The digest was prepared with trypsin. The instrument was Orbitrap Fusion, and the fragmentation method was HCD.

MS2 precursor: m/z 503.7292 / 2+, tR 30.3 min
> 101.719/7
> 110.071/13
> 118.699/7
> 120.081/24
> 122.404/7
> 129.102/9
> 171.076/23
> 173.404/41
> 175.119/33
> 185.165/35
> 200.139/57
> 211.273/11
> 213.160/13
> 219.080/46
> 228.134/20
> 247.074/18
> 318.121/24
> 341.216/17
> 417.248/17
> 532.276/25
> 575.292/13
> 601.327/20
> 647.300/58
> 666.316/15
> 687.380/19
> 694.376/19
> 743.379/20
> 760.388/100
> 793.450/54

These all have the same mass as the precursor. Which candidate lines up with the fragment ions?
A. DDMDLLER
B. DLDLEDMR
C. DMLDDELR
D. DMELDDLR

The answer is DMLDDELR, option C. In terms of matched b and y ions, the counts are 2 for A, 1 for B, 6 for C and 3 for D.

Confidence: confident, 99%
Ion assignments: 175.12 y1, 417.25 y3, 532.28 y4, 647.30 y5, 760.39 y6, 247.07 b2, 219.08 a2